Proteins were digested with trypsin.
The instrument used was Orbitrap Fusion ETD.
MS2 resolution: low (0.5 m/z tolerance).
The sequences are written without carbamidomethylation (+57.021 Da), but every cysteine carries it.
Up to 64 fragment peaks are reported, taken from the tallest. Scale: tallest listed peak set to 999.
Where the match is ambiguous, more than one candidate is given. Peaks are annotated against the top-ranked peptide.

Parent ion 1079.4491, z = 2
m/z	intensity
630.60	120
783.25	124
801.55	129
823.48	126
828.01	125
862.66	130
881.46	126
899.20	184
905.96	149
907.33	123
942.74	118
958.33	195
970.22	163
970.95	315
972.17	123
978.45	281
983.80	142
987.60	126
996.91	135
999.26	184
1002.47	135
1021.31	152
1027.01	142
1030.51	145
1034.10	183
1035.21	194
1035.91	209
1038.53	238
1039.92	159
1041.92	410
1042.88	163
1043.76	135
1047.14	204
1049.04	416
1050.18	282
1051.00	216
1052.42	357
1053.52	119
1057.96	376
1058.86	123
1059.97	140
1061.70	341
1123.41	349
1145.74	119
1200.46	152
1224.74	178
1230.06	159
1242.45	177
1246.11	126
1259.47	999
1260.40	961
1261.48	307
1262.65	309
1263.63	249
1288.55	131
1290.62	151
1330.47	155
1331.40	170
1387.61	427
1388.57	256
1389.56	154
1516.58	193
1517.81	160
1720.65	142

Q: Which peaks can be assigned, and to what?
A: 999.26 y7 | 1259.47 y9 | 1330.47 y10 | 1387.61 y11 | 1516.58 y12 | 823.48 y13 2+ | 899.20 b8 | 1242.45 y9-NH3 | 978.45 b9-H2O | 1260.40 y9 isotope | 1388.57 y11 isotope

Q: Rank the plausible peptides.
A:
- AFYMEEGAPYCERDYEK, probability 0.99

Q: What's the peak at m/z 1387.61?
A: mz=1387.61; ion=y11; description=the last 11 residues (GAPYCERDYEK), charge 1+

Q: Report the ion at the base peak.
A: The ion y9 accounts for m/z 1259.47: the last 9 residues (PYCERDYEK), charge 1+.

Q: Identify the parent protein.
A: PDZ and LIM domain protein 7 (Pdlim7, Q3TJD7), residues 378 to 394.

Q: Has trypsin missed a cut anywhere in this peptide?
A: Number missed: 1, directly after R13.